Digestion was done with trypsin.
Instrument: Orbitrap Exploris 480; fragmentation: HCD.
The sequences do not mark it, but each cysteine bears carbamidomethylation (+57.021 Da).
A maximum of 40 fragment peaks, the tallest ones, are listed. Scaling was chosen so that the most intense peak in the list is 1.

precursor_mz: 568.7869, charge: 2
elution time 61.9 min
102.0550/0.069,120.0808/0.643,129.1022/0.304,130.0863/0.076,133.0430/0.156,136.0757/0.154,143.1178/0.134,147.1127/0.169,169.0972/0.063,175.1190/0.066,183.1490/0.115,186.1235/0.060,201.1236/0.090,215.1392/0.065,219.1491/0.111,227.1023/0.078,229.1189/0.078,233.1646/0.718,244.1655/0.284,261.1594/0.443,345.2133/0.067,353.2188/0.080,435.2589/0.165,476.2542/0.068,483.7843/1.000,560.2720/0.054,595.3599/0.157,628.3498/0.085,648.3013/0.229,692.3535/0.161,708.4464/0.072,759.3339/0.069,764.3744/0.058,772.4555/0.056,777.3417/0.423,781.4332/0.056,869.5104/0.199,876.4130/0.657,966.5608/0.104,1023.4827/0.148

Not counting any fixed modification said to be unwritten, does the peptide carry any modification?
No.

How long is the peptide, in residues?
Length: 10 residues.

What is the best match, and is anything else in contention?
LFVEGDMTPK
Probability: 0.99

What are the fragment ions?
102.06 -> imm(E); 120.08 -> imm(F); 129.10 -> y1-H2O; 130.09 -> y1-NH3; 147.11 -> y1; 201.12 -> int. VE-CO; 229.12 -> int. VE; 233.16 -> a2; 244.17 -> y2; 261.16 -> b2; 345.21 -> y3; 476.25 -> y4; 560.27 -> precursor-NH3 2+; 648.30 -> y6; 759.33 -> y7-H2O; 777.34 -> y7; 876.41 -> y8; 1023.48 -> y9

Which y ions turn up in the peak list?
y1, y2, y3, y4, y6, y7, y8 and y9.

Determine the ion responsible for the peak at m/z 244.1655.
m/z 244.1655 is y2: the last 2 residues (PK), charge 1+.